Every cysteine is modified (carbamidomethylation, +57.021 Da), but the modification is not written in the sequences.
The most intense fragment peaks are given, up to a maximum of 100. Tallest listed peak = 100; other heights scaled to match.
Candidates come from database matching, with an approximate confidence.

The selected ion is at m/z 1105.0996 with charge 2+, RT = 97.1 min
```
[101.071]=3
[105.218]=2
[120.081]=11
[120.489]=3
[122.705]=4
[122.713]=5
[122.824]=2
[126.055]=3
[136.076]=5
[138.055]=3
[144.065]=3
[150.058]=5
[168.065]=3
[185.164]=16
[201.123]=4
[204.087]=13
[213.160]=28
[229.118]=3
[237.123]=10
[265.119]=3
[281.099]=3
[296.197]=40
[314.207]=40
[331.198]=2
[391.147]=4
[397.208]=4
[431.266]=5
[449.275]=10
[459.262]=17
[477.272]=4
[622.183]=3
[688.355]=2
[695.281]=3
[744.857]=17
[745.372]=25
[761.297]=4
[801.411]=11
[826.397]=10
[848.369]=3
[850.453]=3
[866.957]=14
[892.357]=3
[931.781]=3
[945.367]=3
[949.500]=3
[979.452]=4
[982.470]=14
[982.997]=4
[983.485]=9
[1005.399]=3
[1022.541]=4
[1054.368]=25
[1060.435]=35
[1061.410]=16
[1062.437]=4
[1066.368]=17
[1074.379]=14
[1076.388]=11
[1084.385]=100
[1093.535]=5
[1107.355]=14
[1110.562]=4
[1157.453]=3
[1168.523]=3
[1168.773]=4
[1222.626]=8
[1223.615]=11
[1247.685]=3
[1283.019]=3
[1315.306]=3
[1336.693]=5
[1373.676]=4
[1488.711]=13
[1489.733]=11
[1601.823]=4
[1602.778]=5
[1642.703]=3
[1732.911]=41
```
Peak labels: {"826.397": "y7", "982.470": "y9 +GV", "1110.562": "y10 +Q", "1223.615": "y11 +L", "1336.693": "y12 +L", "1732.911": "y16", "866.957": "y16 2+", "213.160": "b2 +IV", "314.207": "b3 +T", "477.272": "b4 +Y", "982.997": "b18 2+", "1093.535": "y10-NH3", "296.197": "b3-H2O", "459.262": "b4-H2O", "185.164": "a2", "449.275": "a4", "397.208": "internal-PGEL", "101.071": "Q immonium", "136.076": "Y immonium"}
Leading candidate: IVTYPGELLLQGVHDDVDII
Conf.: strong
Also possible: n/a
Chemical formula: C101H161N23O32
Theoretical neutral mass: 2208.1678 Da
Precursor mass error: +7.6 ppm
Intensity explained: 36%
Cleavages seen: 9 of 19
From protein: Costars family protein ABRACL (ABRACL, Q9P1F3)
Protein positions: 58-77
Neutral mass: 2208.185 Da
Residues whose order the peaks leave open: I1-V2, P5-L8, G12-V13, H14-D18

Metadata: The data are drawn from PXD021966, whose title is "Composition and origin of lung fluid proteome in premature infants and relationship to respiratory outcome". The sample material stems from Homo sapiens. The sample: material: tracheal aspirate; clinical group: intubated premature infant with lung injury. Proteins were digested with trypsin. How were the spectra acquired? On Q Exactive, using HCD.